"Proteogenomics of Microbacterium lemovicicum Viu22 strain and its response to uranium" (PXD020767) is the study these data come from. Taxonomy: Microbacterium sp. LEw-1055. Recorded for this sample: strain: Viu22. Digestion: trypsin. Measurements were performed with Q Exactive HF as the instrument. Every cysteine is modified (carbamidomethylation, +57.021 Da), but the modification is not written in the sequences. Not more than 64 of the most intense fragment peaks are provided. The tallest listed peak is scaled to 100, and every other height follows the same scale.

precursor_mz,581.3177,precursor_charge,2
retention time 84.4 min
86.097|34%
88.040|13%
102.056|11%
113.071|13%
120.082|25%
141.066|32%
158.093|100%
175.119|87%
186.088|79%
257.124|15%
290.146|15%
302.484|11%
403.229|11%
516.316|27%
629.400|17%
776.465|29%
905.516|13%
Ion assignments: a2 = 158.093; y1 = 175.119; b2 = 186.088; immonium L/I = 86.097; y6 = 776.465; y4 = 516.316; immonium F = 120.082; y5 = 629.400; b3 = 257.124; y2 = 290.146; y7 = 905.516; immonium D = 88.040; immonium E = 102.056; y3 = 403.229
Best candidate: NAAEFLLLDR
Estimated confidence: near certain, 99%
PTMs: none
Molecular formula: C52H84N14O16
Intensity explained: 89%
Measured neutral mass: 1160.621 Da